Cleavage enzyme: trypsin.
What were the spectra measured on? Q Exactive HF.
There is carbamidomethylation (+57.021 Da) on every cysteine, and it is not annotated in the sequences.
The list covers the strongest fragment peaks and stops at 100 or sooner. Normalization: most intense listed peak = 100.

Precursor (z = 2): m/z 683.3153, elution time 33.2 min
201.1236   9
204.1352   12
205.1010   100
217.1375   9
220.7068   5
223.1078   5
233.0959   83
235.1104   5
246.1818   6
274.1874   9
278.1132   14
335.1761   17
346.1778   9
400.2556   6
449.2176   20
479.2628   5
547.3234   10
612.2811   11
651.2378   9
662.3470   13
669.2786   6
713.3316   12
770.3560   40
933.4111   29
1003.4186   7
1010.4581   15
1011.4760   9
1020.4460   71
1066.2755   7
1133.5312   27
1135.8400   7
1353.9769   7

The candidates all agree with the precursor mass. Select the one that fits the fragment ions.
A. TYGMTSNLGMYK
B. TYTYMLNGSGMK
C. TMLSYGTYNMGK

Option C. Matching b and y ions: 0 for A, 1 for B and 11 for C.

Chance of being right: 99%
Fragment annotation: a2 at 205.1010, b2 at 233.0959, y9 at 1020.4460, y7 at 770.3560, y8 at 933.4111, y10 at 1133.5312, y4 at 449.2176, y3 at 335.1761, int. YN at 278.1132, y6 at 713.3316, y2 at 204.1352, y5 at 612.2811, int. LS at 201.1236, b3 at 346.1778, y9-NH3 at 1003.4186